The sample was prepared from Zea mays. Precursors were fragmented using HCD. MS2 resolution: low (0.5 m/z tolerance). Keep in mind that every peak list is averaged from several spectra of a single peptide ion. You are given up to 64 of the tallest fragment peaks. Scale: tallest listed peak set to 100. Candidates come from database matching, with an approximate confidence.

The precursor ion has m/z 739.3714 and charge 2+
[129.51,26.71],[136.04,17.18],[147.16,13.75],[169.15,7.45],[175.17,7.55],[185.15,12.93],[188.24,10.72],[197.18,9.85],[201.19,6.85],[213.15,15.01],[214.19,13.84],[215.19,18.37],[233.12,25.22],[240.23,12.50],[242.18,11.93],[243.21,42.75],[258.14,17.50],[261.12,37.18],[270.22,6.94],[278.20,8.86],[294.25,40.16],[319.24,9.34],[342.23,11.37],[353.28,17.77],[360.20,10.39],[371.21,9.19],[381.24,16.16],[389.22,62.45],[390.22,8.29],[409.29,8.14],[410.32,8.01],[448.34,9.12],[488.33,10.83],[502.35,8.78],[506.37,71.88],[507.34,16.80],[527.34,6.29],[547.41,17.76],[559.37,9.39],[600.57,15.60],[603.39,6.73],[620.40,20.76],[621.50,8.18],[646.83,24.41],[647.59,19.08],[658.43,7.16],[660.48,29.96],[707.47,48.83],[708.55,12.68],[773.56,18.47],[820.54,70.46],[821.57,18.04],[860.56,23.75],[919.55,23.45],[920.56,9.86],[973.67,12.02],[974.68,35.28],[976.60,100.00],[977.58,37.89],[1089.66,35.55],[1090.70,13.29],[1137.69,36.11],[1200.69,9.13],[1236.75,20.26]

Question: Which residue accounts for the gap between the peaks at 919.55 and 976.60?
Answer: The gap comes to 57.05. The residue that fits is glycine (G), residue mass 57.02.

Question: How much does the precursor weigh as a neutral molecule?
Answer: Neutral mass = 2 × (m/z − 1.00728) = 1476.728 Da.

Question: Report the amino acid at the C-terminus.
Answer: K, that is, lysine.

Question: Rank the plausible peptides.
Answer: MEQLGVLSNPDFK
How sure: 0.99

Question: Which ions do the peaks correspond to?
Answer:
  976.60 y9
  506.37 y4
  820.54 y7
  389.22 b3
  707.47 y6
  243.21 b2-H2O
  294.25 y2
  977.58 y9+i
  261.12 b2
  1089.66 y10
  233.12 a2
  919.55 y8
  620.40 y5
  821.57 y7+i
  507.34 y4+i
  147.16 y1
  1090.70 y10+i
  708.55 y6+i
  488.33 y4-H2O
  920.56 y8+i
  559.37 b5
  371.21 b3-H2O
  1200.69 y11-NH3
  502.35 b4
  390.22 b3+i
  621.50 y5+i
  409.29 y3
  658.43 b6
  603.39 y5-NH3

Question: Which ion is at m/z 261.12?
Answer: You are looking at b2 at m/z 261.12, which corresponds to the first 2 residues (ME), charge 1+.

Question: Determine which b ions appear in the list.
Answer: b2, b3, b4, b5 and b6.